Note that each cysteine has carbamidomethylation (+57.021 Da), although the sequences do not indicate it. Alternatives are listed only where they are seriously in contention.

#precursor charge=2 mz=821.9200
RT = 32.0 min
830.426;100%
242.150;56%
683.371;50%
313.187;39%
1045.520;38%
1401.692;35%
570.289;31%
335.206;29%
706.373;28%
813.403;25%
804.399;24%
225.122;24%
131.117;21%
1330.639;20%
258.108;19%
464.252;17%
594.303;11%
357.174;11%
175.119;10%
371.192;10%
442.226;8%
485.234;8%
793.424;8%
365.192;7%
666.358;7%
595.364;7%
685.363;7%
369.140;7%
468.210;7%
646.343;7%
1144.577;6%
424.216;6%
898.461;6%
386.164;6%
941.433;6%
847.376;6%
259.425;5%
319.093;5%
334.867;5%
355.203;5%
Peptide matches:
* IQAGEVSQPSKEQLE	99%
Mods: none
Calculated monoisotopic mass: 1641.8210 Da
Mass error: +2.7 ppm
Matched intensity: 64%
Backbone bonds with an ion: 7 of 14
Protein: Partner of Y14 and mago (PYM1, Q9BRP8)
Position in protein: 171-185
Matched peaks:
225.122,b2-NH3
242.150,b2
258.108,internal-EQ
313.187,b3
371.192,y3-H2O
570.289,internal-PSKEQ
646.343,y5
683.371,internal-PSKEQL
685.363,b7
813.403,b8
830.426,y7
1045.520,y9
1144.577,y10
1330.639,y12
1401.692,y13

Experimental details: The sample was prepared from Homo sapiens. Note that fragmentation was by HCD.